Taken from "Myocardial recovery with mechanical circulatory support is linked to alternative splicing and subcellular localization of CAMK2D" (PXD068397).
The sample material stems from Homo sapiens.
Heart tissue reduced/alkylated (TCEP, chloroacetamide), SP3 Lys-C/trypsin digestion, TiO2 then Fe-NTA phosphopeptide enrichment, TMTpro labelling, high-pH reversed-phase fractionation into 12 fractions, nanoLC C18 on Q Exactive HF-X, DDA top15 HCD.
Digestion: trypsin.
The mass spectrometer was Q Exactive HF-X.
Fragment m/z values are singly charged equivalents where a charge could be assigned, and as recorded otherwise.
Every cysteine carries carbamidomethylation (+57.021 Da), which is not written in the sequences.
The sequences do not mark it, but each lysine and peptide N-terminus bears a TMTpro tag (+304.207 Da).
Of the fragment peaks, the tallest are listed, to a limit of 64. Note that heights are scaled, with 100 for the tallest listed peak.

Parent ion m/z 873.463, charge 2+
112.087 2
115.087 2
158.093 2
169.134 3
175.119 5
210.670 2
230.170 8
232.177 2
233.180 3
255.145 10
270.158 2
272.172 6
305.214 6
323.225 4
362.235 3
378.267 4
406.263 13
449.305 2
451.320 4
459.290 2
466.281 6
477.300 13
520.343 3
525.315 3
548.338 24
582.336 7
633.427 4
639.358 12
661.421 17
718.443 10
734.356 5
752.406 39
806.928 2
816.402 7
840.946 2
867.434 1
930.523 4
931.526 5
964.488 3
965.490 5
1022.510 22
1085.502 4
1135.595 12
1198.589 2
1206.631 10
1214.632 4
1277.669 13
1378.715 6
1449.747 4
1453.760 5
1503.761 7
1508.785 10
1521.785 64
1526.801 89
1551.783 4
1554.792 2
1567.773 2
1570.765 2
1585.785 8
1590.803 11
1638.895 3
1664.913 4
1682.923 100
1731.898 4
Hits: {"TAALGPDSM(+15.99)GGPVPR": "99%"}
PTMs: oxidation on M9; Share of listed intensity explained: 30%; Protein match: Protein YIF1A (YIF1A, O95070); Taxon: Homo sapiens; Precursor neutral mass: 1744.911 Da; Residues the ladder does not order: P6-D7, S8-M9, G11-V13
Fragment ions: {"112.09": "Imm-R-NH3", "158.09": "y1-NH3", "175.12": "y1", "255.15": "y2-NH3", "272.17": "y2", "305.21": "cleaved tag", "378.27": "a1", "406.26": "b1", "449.31": "a2", "459.29": "b2-H2O", "477.30": "b2", "520.34": "a3", "525.32": "y5", "548.34": "b3", "582.34": "y6", "633.43": "a4", "661.42": "b4", "718.44": "b5", "752.41": "y8-CH4SO", "816.40": "y8", "867.43": "y9-CH4SO", "930.52": "b7", "964.49": "y10-CH4SO", "1085.50": "y11", "1198.59": "y12", "1214.63": "b11-CH4SO"}